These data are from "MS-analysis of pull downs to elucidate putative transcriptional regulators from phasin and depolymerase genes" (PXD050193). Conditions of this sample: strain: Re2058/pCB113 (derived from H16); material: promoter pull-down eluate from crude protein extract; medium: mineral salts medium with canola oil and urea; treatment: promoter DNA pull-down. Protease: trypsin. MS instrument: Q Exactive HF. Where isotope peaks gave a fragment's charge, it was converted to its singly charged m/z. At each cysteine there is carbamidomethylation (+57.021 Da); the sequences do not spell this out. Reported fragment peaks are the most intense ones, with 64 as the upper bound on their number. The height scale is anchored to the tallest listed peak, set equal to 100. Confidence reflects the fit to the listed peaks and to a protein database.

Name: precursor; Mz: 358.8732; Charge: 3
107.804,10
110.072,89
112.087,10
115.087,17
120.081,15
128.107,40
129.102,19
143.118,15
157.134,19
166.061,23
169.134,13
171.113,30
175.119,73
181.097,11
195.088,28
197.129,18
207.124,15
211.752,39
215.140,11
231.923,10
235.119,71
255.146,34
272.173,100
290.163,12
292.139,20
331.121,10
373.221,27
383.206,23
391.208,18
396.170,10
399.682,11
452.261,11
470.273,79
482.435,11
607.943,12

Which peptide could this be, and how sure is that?
VPHGLTPTPR
Probability correct: 0.99

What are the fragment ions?
272.173 = y2, 110.072 = Imm-H, 470.273 = y4, 175.119 = y1, 235.119 = int PH, 255.146 = y2-NH3, 171.113 = int GL, 195.088 = int HG, 373.221 = y3, 292.139 = int PHG, 391.208 = b4, 197.129 = b2, 143.118 = int GL-CO, 207.124 = int PH-CO, 169.134 = a2, 215.140 = int LT, 452.261 = y4-H2O, 112.087 = Imm-R-NH3

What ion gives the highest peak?
Peak at m/z 272.173, assigned y2: the last 2 residues (PR), charge 1+.

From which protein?
LysR family transcriptional regulator (phcA, Q0K702), residues 54 to 63.

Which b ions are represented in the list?
b2 and b4.

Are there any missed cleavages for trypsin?
No site was missed.